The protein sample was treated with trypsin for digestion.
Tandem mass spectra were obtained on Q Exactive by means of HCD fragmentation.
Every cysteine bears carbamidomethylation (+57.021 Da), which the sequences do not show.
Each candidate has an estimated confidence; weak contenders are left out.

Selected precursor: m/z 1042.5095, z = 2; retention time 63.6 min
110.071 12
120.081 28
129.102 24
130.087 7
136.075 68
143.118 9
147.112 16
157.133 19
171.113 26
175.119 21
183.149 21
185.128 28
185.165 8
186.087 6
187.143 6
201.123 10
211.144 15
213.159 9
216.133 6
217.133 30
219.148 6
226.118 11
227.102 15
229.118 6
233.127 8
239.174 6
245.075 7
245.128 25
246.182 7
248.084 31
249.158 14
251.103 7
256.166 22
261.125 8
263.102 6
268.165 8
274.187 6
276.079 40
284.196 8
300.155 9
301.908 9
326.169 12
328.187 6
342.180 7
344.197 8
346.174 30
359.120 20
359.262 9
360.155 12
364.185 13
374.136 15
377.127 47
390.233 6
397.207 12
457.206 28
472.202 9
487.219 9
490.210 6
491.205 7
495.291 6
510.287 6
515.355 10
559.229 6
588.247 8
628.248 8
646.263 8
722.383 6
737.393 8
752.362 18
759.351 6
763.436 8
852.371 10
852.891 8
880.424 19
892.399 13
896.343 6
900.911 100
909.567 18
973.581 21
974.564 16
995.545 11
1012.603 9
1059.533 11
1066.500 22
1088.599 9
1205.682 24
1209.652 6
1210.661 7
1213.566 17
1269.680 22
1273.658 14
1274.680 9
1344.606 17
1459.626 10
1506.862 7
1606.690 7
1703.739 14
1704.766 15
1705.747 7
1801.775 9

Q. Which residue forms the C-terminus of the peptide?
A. Arginine [R].

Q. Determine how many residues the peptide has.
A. 17 amino acid residues.

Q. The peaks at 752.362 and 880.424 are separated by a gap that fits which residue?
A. Spacing 128.062 -> glutamine (Q), residue mass 128.059.

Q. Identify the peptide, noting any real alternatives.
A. {"VALPPFDMFWQSNNYVR": "high, 99%"}

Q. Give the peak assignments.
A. y1 = 175.119, y2 = 274.187, y6 = 752.362, y7 = 880.424, y8 = 1066.500, y9 = 1213.566, y10 = 1344.606, y11 = 1459.626, y12 = 1606.690, y13 = 1703.739, y13^2+ = 852.371, y14^2+ = 900.911, b2 = 171.113, b3 = 284.196, y14-17^2+ = 892.399, b7-18 = 722.383, a2 = 143.118, int(PPF) = 342.180, int(PFD) = 360.155, int(PPFD) = 457.206, int(PPFDM) = 588.247, immonium F = 120.081, immonium Y = 136.075

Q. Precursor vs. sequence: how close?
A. Taking 1042.5066 as the calculated m/z, the error equals +2.8 ppm.

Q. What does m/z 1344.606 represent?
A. The identity of the m/z 1344.606 peak is y10: the last 10 residues (MFWQSNNYVR), charge 1+.